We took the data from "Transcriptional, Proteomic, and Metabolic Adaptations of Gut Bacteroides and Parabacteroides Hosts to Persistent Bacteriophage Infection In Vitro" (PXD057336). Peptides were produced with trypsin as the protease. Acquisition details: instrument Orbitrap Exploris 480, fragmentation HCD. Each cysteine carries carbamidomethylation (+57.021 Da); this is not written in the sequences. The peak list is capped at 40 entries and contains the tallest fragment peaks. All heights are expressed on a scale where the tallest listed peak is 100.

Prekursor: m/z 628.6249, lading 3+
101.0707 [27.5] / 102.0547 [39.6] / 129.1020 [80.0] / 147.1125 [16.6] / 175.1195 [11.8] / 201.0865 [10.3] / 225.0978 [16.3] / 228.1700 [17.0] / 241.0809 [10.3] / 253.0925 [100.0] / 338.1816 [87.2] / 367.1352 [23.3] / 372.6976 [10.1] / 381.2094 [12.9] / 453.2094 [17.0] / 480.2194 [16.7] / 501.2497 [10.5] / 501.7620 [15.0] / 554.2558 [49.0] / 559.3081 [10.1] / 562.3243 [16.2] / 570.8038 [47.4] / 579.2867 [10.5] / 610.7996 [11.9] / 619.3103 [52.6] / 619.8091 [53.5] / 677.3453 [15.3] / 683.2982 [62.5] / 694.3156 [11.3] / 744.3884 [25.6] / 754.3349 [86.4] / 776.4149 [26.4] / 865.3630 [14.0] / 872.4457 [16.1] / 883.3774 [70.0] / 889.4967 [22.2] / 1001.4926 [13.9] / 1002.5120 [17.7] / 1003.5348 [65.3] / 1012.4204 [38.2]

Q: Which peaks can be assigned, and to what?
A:
  101.07 Imm-Q
  102.05 Imm-E
  175.12 y1+
  201.09 int. EA
  228.17 b2+
  338.18 y2+
  372.70 b7++
  453.21 y3+
  501.25 b9++
  554.26 y4+
  559.31 b5+
  683.30 y5+
  744.39 b7+
  754.33 y6+
  865.36 y7-H2O+
  872.45 b8+
  883.38 y7+
  1001.49 b9+
  1012.42 y8+

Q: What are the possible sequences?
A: VKETTGQQEEAETDYR
Estimated probability: 0.99
Close rivals: none